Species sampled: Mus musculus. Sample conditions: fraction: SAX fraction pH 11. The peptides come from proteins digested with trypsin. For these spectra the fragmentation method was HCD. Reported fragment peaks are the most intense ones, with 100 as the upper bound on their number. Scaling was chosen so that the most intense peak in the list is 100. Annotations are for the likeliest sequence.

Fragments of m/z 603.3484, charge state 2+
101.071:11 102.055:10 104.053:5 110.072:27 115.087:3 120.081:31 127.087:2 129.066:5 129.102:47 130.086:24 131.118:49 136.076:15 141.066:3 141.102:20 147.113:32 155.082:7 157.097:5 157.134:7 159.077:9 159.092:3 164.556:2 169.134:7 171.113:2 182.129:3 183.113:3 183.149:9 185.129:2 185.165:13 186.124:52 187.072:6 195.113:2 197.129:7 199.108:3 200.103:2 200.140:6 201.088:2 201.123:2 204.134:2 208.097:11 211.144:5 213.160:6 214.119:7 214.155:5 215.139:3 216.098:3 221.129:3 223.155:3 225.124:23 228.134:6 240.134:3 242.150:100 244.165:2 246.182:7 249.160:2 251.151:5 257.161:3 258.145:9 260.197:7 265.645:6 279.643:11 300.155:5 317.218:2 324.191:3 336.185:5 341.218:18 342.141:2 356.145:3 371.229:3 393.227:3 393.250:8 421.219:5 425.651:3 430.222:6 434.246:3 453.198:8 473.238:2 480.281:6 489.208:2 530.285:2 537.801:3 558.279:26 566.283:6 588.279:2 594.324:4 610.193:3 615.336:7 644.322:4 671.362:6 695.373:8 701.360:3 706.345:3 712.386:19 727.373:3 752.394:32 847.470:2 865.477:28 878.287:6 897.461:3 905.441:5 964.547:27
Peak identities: 101.071 is Imm-Q; 120.081 is Imm-F; 129.102 is y1-H2O; 130.086 is y1-NH3; 147.113 is y1; 214.155 is a2; 225.124 is b2-NH3; 242.150 is b2; 246.182 is y2; 324.191 is b3-NH3; 341.218 is b3; 371.229 is VLGT internal; 393.250 is y3; 480.281 is y4; 537.801 is y10-H2O++; 594.324 is y5; 695.373 is y6; 752.394 is y7; 847.470 is y8-H2O; 865.477 is y8; 964.547 is y9
Top hit: LQVLGTNSFVK
Match confidence: 0.99
Precursor error: +0.6 ppm
Matched intensity: 44%
Bonds covered: 9 of 10
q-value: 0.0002
Residues whose order the peaks leave open: L1-Q2